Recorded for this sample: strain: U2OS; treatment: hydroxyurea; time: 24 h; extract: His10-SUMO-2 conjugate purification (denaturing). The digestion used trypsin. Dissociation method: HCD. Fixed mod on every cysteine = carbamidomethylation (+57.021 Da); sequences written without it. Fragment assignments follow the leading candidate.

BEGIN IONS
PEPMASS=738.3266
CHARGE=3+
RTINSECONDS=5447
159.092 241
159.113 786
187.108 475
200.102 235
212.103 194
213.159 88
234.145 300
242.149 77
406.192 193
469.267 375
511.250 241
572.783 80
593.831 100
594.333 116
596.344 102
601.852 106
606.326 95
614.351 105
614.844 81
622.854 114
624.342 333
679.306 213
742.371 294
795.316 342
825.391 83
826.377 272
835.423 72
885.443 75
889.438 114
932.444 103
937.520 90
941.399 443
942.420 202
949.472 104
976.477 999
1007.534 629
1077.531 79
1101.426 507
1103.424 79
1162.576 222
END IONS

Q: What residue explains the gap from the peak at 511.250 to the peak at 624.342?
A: For a gap of 113.092, the match is leucine or isoleucine (L/I), with residue mass 113.084.

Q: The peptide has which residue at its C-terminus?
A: Lysine, written K.

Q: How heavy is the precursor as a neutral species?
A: The value is 2211.958 Da, the product of (m/z − 1.00728) and 3.

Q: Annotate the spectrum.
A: 234.145 y2 | 242.149 internal GLA | 406.192 y4 | 511.250 b6 | 606.326 b7-H2O | 624.342 b7 | 679.306 y6 | 795.316 y13++ | 826.377 y7 | 835.423 b9 | 932.444 b10-NH3 | 941.399 y8 | 949.472 b10 | 1101.426 y9

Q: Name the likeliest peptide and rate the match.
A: GPDGLALPNNYCDFCLGDSK, probability 99%

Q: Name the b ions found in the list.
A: b6, b7, b9 and b10.

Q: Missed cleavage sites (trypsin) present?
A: No missed cleavages.

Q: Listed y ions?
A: y2, y4, y6, y7, y8, y9 and y13.